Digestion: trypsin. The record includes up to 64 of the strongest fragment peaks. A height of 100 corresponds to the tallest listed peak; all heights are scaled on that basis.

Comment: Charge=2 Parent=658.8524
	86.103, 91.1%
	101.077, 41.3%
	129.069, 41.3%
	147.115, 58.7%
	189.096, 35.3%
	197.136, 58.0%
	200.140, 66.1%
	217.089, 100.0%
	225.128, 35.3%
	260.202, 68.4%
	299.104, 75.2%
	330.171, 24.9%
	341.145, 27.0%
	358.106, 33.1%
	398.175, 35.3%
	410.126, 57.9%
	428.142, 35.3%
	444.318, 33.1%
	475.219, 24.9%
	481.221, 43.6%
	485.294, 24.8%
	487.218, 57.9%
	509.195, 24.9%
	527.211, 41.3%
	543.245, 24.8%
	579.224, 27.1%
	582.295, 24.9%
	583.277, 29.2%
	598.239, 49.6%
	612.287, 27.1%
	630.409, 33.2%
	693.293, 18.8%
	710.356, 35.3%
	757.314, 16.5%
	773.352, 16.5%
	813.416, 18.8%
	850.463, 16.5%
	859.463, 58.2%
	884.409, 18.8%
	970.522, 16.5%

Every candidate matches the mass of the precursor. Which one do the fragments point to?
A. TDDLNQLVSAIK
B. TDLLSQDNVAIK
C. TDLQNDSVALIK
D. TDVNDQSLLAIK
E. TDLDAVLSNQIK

Answer: C

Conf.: 99%
Identified fragments:
y1+	147.115
y2+	260.202
y4+	444.318
y6+	630.409
y8+	859.463
b2+	217.089
b3+	330.171
y9-NH3+	970.522
y9-H2O++	485.294
b7-NH3+	757.314
a2+	189.096